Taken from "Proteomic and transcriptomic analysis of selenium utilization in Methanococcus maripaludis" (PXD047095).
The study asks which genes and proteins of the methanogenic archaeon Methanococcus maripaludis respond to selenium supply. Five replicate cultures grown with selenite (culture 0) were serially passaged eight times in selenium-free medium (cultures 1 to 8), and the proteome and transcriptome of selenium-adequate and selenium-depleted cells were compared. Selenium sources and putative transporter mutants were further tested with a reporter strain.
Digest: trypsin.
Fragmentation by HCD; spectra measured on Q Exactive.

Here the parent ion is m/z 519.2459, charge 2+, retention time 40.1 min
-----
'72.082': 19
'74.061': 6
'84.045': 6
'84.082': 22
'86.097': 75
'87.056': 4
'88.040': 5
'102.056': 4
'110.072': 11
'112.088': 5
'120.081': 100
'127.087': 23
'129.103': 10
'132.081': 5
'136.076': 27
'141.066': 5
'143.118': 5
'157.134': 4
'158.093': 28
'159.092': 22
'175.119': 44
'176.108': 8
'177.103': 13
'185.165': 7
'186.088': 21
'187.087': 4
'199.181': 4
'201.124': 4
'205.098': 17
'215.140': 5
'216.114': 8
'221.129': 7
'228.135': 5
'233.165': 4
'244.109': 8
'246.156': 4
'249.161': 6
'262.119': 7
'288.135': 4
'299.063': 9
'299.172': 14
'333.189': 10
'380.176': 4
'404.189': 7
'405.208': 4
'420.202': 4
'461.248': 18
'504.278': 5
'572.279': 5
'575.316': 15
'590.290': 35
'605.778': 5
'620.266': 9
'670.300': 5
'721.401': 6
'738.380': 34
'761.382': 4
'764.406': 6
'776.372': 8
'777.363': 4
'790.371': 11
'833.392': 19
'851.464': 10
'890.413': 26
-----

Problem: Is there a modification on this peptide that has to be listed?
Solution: Modifications to report: none.

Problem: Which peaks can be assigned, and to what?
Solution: y1 175.119, y2 246.156, y3 333.189, y4 461.248, y5 590.290, y6 776.372, y7 833.392, y8 890.413, b2 205.098, b3 262.119, y1-NH3 158.093, y5-H2O 572.279, y6-NH3(2+) 380.176, b2-H2O 187.087, b3-H2O 244.109, a2 177.103, imm(E-H2O) 84.045, imm(E) 102.056, imm(R-NH3) 112.088, imm(F) 120.081, imm(W) 159.092

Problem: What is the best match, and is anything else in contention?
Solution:
1. FGGWEQSAR: confident

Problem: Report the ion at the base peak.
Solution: The signal at m/z 120.081 corresponds to imm(F), namely the immonium ion of phenylalanine.

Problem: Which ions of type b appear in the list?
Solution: b2 and b3.

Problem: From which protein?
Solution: Methyl-coenzyme M reductase subunit alpha (HNP86_000167, A0A7J9NQV7), residues 30 to 38; the same sequence is also encoded elsewhere (other genes: 4).